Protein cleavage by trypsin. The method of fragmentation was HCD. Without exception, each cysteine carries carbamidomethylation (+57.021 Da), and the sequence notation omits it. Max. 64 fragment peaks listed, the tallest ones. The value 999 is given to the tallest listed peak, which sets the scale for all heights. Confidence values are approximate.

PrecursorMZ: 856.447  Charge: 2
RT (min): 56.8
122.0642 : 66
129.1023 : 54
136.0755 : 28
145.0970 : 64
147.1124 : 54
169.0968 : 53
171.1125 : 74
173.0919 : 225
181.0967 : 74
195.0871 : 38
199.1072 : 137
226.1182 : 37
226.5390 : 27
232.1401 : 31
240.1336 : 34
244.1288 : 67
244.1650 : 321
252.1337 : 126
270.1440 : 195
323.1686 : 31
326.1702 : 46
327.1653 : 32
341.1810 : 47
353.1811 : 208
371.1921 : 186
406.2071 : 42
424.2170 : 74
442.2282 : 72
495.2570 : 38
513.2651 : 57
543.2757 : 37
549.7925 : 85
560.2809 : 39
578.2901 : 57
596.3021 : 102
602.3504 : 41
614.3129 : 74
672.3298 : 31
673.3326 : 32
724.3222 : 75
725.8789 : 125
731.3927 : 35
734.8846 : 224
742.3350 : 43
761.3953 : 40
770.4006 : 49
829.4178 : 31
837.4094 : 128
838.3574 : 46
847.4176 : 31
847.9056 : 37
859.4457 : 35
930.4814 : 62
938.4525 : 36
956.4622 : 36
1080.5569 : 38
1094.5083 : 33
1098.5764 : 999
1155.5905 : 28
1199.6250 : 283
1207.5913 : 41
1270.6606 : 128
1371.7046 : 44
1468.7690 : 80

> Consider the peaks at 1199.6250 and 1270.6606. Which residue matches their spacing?
Observed 71.0356, residue mass 71.0371, matched to alanine (A).

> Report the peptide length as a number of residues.
It contains 18 residues.

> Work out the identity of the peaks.
147.1124 is y1 +K, 244.1650 is y2 +P, 602.3504 is y6, 731.3927 is y7 +E, 859.4457 is y8 +Q, 930.4814 is y9 +A, 1098.5764 is y11 +PA, 549.7925 is y11²⁺, 1199.6250 is y12 +T, 1270.6606 is y13 +A, 1371.7046 is y14 +T, 1468.7690 is y15 +P, 734.8846 is y15²⁺, 770.4006 is y16²⁺ +A, 173.0919 is b2 +TA, 244.1288 is b3 +A, 341.1810 is b4 +P, 442.2282 is b5 +T, 513.2651 is b6 +A, 614.3129 is b7 +T, 129.1023 is y1-H2O, 1080.5569 is y11-H2O, 725.8789 is y15-H2O²⁺, 761.3953 is y16-H2O²⁺, 226.1182 is b3-H2O, 323.1686 is b4-H2O, 424.2170 is b5-H2O, 495.2570 is b6-H2O, 596.3021 is b7-H2O, 145.0970 is a2, 169.0968 is AP internal, 171.1125 is PT-CO internal, 181.0967 is PT-H2O internal, 199.1072 is PT internal, 240.1336 is AAP internal, 252.1337 is APT-H2O internal, 270.1440 is APT internal, 371.1921 is PTAT internal

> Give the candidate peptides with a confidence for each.
1. TAAPTATPAAQESGTIPK, probability 99%

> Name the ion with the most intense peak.
Ion y11 is the peak at m/z 1098.5764: the last 11 residues (PAAQESGTIPK), charge 1+.

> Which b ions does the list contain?
b2, b3, b4, b5, b6 and b7.